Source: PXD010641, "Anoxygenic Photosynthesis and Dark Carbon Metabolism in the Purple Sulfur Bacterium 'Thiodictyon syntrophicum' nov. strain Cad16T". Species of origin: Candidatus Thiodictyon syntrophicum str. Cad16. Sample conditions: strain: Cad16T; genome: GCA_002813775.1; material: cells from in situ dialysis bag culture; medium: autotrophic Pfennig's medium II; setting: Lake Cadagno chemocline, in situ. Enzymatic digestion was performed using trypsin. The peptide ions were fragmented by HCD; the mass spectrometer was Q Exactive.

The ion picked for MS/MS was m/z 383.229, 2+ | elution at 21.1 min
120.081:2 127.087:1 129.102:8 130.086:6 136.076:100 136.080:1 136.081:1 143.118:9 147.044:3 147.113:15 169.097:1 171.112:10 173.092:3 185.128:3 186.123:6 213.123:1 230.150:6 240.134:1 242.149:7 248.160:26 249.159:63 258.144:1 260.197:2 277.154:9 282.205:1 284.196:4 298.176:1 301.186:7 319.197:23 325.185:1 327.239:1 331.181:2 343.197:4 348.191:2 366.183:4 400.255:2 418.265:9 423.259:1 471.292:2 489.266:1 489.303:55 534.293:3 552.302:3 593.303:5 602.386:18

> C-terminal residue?
Residue: lysine (K).

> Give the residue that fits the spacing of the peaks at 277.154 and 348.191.
The gap is 71.037, which matches alanine (A), residue mass 71.037.

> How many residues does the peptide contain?
7 residues long.

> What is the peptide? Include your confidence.
YLAVATK (99%)

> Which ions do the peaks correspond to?
  129.102 y(1)-H2O+
  130.086 y(1)-NH3+
  136.076 Y immonium
  143.118 int AV-CO
  147.113 y(1)+
  171.112 int AV
  173.092 int AT
  185.128 int LA
  230.150 y(2)-H2O+
  242.149 int AVA
  248.160 y(2)+
  249.159 a(2)+
  277.154 b(2)+
  284.196 int LAV
  301.186 y(3)-H2O+
  319.197 y(3)+
  343.197 int AVAT
  348.191 b(3)+
  400.255 y(4)-H2O+
  418.265 y(4)+
  471.292 y(5)-H2O+
  489.303 y(5)+
  602.386 y(6)+